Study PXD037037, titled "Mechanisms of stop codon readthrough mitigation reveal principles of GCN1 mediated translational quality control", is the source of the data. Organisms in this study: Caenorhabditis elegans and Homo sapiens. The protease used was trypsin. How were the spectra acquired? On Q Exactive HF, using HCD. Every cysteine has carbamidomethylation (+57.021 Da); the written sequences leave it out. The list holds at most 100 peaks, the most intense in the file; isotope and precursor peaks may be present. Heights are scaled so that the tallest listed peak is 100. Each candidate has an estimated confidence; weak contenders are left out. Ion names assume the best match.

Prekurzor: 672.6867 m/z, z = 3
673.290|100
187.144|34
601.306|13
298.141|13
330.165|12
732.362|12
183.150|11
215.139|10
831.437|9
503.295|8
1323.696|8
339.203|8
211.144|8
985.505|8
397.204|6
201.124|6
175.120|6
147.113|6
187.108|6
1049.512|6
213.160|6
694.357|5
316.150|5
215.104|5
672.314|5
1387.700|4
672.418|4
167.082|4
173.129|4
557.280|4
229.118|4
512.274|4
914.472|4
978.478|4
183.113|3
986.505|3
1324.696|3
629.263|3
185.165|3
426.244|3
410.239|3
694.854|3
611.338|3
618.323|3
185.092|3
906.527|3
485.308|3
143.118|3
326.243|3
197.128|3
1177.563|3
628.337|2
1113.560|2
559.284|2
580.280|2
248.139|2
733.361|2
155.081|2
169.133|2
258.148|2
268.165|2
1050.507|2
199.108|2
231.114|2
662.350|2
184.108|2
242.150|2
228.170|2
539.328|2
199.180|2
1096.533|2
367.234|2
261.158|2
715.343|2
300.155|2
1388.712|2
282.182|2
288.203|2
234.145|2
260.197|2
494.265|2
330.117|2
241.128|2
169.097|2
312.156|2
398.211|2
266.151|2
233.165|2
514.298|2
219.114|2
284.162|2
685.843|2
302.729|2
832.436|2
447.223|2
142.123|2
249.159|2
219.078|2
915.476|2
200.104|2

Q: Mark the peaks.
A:
  187.144 a2
  601.306 y5-NH3
  298.141 int. DVT-H2O
  330.165 b3
  732.362 y6
  215.139 b2
  831.437 y7
  503.295 y4
  339.203 int. PLQ
  985.505 y9-CH4SO
  175.120 y1
  1049.512 y9
  694.357 y12++
  316.150 int. DVT
  1387.700 y12
  557.280 int. PLQAM[Oxidation]
  512.274 b5-H2O
  914.472 y8-CH4SO
  978.478 y8
  986.505 y9-CH4SO 13C
  410.239 int. PLQA
  694.854 y12++ 13C
  611.338 b6-H2O
  618.323 y5
  197.128 b2-H2O
  1177.563 y10
  1113.560 y10-CH4SO
  580.280 y10-H2O++
  733.361 y6 13C
  1050.507 y9 13C
  715.343 y6-NH3
  1388.712 y12 13C
  288.203 y2
  312.156 b3-H2O
  685.843 y12-NH3++
  832.436 y7 13C
  915.476 y8-CH4SO 13C

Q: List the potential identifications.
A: TIDVTVPLQAM[Oxidation]VNDSQLR [0.99]

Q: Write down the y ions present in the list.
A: y1, y2, y4, y5, y6, y7, y8, y9, y10 and y12.